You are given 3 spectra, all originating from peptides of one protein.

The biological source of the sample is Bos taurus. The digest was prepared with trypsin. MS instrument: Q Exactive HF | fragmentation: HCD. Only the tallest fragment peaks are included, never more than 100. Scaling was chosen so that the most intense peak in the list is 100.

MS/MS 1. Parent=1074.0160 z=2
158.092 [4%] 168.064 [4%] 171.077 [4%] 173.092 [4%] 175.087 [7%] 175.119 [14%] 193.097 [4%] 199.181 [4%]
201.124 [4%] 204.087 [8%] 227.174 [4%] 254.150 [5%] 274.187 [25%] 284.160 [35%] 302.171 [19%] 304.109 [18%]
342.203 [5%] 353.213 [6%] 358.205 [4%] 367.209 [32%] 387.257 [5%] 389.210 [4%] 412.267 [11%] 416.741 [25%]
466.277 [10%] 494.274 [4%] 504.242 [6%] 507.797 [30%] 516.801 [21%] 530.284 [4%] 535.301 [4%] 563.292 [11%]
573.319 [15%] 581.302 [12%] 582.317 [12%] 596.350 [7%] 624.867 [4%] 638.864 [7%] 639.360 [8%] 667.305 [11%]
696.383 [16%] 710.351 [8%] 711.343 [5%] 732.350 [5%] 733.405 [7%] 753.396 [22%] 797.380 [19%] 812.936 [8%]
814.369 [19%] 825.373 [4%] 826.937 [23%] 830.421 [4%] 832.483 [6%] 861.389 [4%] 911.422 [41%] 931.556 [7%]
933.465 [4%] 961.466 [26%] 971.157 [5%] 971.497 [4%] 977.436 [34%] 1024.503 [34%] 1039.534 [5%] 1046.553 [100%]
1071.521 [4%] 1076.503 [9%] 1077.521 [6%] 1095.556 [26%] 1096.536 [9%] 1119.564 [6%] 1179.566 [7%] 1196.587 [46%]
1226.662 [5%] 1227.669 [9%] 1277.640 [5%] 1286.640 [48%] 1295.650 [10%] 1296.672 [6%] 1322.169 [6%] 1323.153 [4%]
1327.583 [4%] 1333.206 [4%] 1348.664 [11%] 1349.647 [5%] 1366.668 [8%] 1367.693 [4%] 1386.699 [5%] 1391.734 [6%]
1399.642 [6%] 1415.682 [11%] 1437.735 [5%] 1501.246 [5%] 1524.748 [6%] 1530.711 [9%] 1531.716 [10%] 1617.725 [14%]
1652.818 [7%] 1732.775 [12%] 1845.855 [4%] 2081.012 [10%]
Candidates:
1. STLLDSDEPLVYFYDDVR: very strong
Annotated peaks:
- 158.092: y1-NH3
- 171.077: b2-H2O
- 175.119: y1
- 274.187: y2
- 284.160: b3-H2O
- 302.171: b3
- 342.203: int(LLD)
- 389.210: y3
- 504.242: y4
- 530.284: b5
- 667.305: y5
- 814.369: y6
- 861.389: b8
- 977.436: y7
- 1071.521: b10
- 1076.503: y8
- 1286.640: y10
- 1415.682: y11
- 1530.711: y12
- 1531.716: y12 isotope
- 1732.775: y14
- 1845.855: y15

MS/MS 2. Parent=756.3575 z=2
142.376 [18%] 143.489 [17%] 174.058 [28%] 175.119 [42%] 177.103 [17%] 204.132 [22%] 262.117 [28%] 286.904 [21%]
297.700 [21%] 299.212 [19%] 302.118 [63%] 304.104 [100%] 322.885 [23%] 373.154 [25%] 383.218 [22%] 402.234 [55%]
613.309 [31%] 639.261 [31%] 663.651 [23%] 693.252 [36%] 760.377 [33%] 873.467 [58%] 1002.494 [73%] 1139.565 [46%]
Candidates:
1. [Acetyl]-MQAHELFQYFR: very strong
Annotated peaks:
- 174.058: b1
- 175.119: y1
- 302.118: b2
- 373.154: b3
- 613.309: y4
- 639.261: b5
- 760.377: y5
- 873.467: y6
- 1139.565: y8

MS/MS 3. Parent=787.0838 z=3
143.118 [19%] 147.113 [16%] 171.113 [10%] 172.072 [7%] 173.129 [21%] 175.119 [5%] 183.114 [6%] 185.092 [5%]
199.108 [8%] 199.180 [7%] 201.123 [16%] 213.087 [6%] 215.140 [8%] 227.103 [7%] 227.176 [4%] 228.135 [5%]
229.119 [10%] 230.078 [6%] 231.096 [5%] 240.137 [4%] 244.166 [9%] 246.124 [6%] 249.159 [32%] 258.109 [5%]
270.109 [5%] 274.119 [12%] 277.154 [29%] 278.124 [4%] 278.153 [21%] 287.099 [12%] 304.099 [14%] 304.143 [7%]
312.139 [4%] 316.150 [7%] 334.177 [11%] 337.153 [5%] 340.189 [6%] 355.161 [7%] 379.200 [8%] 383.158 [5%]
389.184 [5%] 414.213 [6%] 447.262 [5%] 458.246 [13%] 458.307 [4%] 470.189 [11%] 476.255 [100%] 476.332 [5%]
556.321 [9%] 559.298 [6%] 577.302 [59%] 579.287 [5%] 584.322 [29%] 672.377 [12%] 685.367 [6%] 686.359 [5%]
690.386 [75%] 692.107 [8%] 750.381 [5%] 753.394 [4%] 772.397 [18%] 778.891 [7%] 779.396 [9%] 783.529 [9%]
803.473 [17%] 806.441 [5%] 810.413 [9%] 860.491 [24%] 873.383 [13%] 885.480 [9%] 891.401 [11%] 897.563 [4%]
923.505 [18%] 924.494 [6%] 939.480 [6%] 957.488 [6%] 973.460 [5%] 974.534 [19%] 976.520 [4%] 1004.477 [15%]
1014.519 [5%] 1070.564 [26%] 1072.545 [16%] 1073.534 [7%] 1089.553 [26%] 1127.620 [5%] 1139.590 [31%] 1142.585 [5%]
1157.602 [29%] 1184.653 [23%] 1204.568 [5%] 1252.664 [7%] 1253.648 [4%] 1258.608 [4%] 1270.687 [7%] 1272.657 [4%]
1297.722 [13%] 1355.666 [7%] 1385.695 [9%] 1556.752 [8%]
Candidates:
1. GIYLHPELFSIDNGLLTPTMK: very strong
Annotated peaks:
- 143.118: a2
- 147.113: y1
- 171.113: b2
- 172.072: int(NG)
- 173.129: int(SI-CO)
- 183.114: int(SI-H2O)
- 199.108: int(TP)
- 199.180: int(LL-CO)
- 201.123: int(SI)
- 215.140: int(LT)
- 227.103: int(PE)
- 227.176: int(LL)
- 229.119: int(ID)
- 230.078: int(DN)
- 249.159: int(IY-CO)
- 277.154: int(IY)
- 278.153: y2
- 287.099: int(DNG)
- 316.150: int(SID)
- 334.177: b3
- 340.189: int(PEL)
- 379.200: y3
- 414.213: int(YLH)
- 447.262: b4
- 458.246: y4-H2O
- 476.255: y4
- 556.321: a5
- 559.298: y5-H2O
- 577.302: y5
- 584.322: b5
- 672.377: y6-H2O
- 690.386: y6
- 750.381: b13 2+
- 778.891: b14 2+
- 779.396: b14 2+ isotope
- 803.473: y7
- 810.413: b7
- 860.491: y8
- 923.505: b8
- 974.534: y9
- 1070.564: b9
- 1072.545: y10-NH3
- 1089.553: y10
- 1139.590: b10-H2O
- 1157.602: b10
- 1252.664: b11-H2O
- 1270.687: b11
- 1272.657: y12-NH3
- 1385.695: b12

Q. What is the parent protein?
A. Long-chain-fatty-acid--CoA ligase (ACSL1, A0AAA9TPD6).

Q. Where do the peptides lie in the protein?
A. MQAHELFQYFR (72-82), STLLDSDEPLVYFYDDVR (144-161), GIYLHPELFSIDNGLLTPTMK (726-746).

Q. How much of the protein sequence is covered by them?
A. 7% of the protein: 50 of 769 residues.